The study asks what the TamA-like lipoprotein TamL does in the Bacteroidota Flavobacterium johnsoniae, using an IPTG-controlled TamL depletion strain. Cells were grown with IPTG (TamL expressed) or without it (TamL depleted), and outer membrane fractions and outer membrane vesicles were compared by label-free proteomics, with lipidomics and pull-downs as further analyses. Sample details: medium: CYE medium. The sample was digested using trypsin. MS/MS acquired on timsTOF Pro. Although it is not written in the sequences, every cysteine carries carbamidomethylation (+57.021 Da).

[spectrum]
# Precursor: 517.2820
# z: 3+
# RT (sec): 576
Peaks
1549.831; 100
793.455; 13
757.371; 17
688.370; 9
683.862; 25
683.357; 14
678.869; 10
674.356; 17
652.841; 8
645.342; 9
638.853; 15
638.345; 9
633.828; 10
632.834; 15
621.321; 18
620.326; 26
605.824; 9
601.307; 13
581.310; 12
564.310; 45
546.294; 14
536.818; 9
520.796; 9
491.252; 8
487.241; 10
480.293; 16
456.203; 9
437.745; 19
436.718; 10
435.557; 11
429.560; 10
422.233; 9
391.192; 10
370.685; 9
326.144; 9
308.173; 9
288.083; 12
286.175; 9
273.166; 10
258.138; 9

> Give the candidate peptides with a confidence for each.
- ALTHSALVHKTDEK (near certain)

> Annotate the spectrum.
620.326 [y5]; 757.371 [y6]; 520.796 [y9++]; 564.310 [y10++]; 632.834 [y11++]; 683.357 [y12++]; 286.175 [b3]; 581.310 [b6]; 793.455 [b8]; 370.685 [y6-NH3++]; 674.356 [y12-H2O++]; 1549.831 [parent]; 326.144 [internal THS]

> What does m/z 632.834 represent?
m/z 632.834 is assigned as y11++, that is, the last 11 residues (HSALVHKTDEK), charge 2+.

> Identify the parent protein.
Large ribosomal subunit protein bL35 (rpmI, A5FP03), residues 43 to 56.

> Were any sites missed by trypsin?
The peptide has 1, after K10.

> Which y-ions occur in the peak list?
y5, y6, y9, y10, y11 and y12.